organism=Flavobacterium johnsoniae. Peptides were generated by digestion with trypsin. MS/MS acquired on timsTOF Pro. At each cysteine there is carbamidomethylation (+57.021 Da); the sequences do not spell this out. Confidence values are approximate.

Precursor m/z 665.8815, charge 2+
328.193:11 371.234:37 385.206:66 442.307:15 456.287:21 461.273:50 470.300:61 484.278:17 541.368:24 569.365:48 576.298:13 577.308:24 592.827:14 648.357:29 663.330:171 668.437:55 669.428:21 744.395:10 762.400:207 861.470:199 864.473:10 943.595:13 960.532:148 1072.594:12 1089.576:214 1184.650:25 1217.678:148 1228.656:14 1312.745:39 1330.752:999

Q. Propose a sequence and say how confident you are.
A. LKEVVVSDSNLK
Conf.: 0.99

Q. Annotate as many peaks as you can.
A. 461.273: y4+ | 576.298: y5+ | 663.330: y6+ | 762.400: y7+ | 861.470: y8+ | 960.532: y9+ | 1089.576: y10+ | 1217.678: y11+ | 371.234: b3+ | 470.300: b4+ | 569.365: b5+ | 668.437: b6+ | 1184.650: b11+ | 592.827: b11++ | 744.395: y7-H2O+ | 541.368: a5+ | 1330.752: precursor+